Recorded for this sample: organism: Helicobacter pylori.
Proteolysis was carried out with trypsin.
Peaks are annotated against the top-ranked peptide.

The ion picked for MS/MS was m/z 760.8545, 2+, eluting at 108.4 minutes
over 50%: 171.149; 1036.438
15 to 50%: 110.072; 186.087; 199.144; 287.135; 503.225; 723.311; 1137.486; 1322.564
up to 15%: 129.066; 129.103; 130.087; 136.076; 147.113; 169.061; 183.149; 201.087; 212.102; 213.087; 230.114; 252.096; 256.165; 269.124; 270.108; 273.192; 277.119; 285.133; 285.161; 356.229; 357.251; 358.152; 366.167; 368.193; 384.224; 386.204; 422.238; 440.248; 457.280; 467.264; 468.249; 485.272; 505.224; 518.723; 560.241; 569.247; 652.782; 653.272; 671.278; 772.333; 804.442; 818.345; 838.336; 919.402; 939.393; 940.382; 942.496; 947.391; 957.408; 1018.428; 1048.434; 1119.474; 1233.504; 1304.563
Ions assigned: y3 +FEA = 366.17; y4 +H = 503.23; y6 +GY = 723.31; y7 +D = 838.34; y8 +T = 939.39; y9 +P = 1036.44; y9 2+ = 518.72; y10 +T = 1137.49; y10 2+ = 569.25; y12 +GQ = 1322.56; b2 +VV = 199.14; b3 +G = 256.17; b4 +Q = 384.22; b5 +T = 485.27; y2-H2O = 201.09; y9-H2O = 1018.43; y10-H2O = 1119.47; y10-H2O 2+ = 560.24; y12-H2O = 1304.56; y12-H2O 2+ = 652.78; y12-NH3 2+ = 653.27; b5-H2O = 467.26; b5-NH3 = 468.25; a2 = 171.15; a4 = 356.23; a5 = 457.28; GQ internal = 186.09; QT-H2O internal = 212.10; QT internal = 230.11; GQT-H2O internal = 269.12; FE internal = 277.12; HF internal = 285.13; GQT internal = 287.14; GYH internal = 358.15; VGQT internal = 386.20; PTDGYH internal = 671.28; H immonium = 110.07; Y immonium = 136.08
Proposed peptides: {"VVGQTPTDGYHFEA": "99%"}
Modifications: none; Formula: C68H97N17O23; Monoisotopic mass: 1519.6943 Da; Precursor error: +0.1 ppm; Explained intensity: 78%; Measured neutral mass: 1519.694 Da